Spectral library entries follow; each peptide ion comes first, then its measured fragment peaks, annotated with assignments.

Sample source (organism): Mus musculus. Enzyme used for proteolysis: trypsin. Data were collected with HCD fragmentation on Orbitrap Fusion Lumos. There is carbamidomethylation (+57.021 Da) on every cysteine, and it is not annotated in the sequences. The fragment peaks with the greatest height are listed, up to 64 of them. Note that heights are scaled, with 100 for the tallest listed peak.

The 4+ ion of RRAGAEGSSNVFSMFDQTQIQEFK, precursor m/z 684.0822
mz 191.084 int 5
mz 217.095 int 6 label FS-H2O internal
mz 230.112 int 9 label QT internal
mz 235.106 int 6 label FS internal
mz 251.120 int 8
mz 258.107 int 6 label QE internal
mz 263.102 int 8 label FD internal
mz 294.180 int 24 label y2
mz 362.517 int 5 label b11+++
mz 405.211 int 13 label y3-H2O
mz 423.221 int 17 label y3
mz 434.546 int 7
mz 440.552 int 13 label b13+++
mz 453.232 int 7
mz 479.742 int 6
mz 485.229 int 5 label b10-NH3++
mz 493.739 int 90 label b10++
mz 529.277 int 53
mz 533.272 int 10 label y4-H2O
mz 534.256 int 19 label y4-NH3
mz 543.208 int 5
mz 543.275 int 99 label b11++
mz 551.279 int 35 label y4
mz 602.814 int 12
mz 616.810 int 48 label b12++
mz 641.962 int 5
mz 642.300 int 14
mz 645.317 int 7
mz 646.326 int 27
mz 647.343 int 7 label y5-NH3
mz 647.963 int 9 label b18+++
mz 651.321 int 100 label b13-H2O++
mz 660.322 int 98 label b13++
mz 664.366 int 34 label y5
mz 680.351 int 5 label b7-H2O
mz 711.848 int 50
mz 716.843 int 10 label b14-H2O++
mz 725.844 int 97 label b14++
mz 775.396 int 24 label y6-NH3
mz 785.378 int 20
mz 786.370 int 6
mz 792.418 int 33 label y6
mz 799.382 int 23 label b15++
mz 848.388 int 6 label b16-NH3++
mz 856.889 int 67 label b16++
mz 893.472 int 42 label y7
mz 900.376 int 7
mz 920.930 int 25 label b17++
mz 962.442 int 11 label b18-H2O++
mz 969.460 int 5 label b10-NH3
mz 971.444 int 11 label b18++
mz 986.486 int 9 label b10
mz 1003.522 int 7 label y8-H2O
mz 1004.500 int 19 label y8-NH3
mz 1021.516 int 24 label y8
mz 1021.998 int 10
mz 1035.469 int 33 label b19++
mz 1035.681 int 5
mz 1092.532 int 6
mz 1119.533 int 15 label y9-NH3
mz 1136.551 int 50 label y9
mz 1266.606 int 9 label y10-NH3
mz 1283.620 int 26 label y10
mz 1501.711 int 10 label y12
Reliability: almost certain, 99%